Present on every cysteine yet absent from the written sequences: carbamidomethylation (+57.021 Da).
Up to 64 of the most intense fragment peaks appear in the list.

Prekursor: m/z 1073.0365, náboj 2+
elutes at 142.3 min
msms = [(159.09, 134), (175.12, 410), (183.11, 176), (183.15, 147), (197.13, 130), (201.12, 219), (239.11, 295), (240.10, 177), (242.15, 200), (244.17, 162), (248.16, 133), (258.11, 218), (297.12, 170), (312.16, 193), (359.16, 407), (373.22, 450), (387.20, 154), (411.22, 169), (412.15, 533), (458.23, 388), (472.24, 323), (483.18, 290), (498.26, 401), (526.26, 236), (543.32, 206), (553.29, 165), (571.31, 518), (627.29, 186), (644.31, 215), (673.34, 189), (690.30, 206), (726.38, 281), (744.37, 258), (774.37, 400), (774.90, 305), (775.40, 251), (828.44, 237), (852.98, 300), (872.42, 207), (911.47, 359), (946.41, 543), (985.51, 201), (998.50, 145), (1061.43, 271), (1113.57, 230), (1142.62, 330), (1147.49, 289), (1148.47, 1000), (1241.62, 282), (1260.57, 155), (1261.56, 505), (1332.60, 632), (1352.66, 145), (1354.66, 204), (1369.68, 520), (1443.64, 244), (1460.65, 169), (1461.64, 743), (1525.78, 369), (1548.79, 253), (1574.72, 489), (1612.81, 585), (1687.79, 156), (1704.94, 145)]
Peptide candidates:
#1 FANSLSGVQQQLQAFSTYR	99%
Calculated monoisotopic mass: 2144.0651 Da; Mass error: -3.1 ppm; Explained intensity: 19%; Backbone bonds with an ion: 11 of 18; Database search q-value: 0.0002; Protein's organism: Mus musculus; Order taken from the database: F1-L5, G7-V8, S16-Y18
Fragment ions: 175.12 y1 | 526.26 y4 | 673.34 y5 | 744.37 y6 | 872.42 y7 | 985.51 y8 | 1113.57 y9 | 1241.62 y10 | 1369.68 y11 | 1525.78 y13 | 1612.81 y14 | 1352.66 y11-17

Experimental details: The sample was taken from Mus musculus. Sample conditions: genotype: wild type. The proteins had been digested by trypsin. Data were collected with HCD fragmentation on Q Exactive Plus.